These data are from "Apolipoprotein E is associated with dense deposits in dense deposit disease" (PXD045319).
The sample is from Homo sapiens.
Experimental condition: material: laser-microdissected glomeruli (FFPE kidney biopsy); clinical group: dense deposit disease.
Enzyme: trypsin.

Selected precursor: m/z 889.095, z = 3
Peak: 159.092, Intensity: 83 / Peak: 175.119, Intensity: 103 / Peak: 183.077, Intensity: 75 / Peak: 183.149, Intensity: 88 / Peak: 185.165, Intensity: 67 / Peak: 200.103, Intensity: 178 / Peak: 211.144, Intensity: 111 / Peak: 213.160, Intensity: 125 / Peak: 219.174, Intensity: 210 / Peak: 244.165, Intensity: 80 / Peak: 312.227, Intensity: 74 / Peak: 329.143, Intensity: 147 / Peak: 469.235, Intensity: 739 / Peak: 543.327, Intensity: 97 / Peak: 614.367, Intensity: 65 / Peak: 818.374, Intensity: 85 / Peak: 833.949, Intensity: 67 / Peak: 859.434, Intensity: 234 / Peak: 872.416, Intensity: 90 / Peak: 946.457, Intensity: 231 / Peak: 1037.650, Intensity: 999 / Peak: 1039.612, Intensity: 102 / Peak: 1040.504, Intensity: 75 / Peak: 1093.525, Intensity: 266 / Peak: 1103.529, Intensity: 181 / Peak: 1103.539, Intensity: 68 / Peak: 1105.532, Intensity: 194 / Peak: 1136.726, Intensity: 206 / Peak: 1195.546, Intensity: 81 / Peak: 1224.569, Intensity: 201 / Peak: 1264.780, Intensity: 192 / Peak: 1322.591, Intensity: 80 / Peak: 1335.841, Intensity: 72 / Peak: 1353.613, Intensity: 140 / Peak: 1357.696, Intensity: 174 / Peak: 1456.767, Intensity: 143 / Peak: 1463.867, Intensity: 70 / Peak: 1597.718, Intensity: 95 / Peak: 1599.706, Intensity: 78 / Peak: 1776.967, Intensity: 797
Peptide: AQELQQTGVLGAFESSFWHMQE(me)K
Posterior probability: 20%
Close rivals: AQELQQTGVLGAFESSFWHMQEK(me) - 15%; something unlisted - 65%
The doubt is over which residue is modified.
Fragment assignments for the leading candidate:
W immonium: 159.092
b2-NH3: 183.077
b2: 200.103
b3: 329.143
y6: 872.416
y19-H2O++: 1103.529
y21-H2O++: 1224.569
y10: 1322.591
y13: 1597.718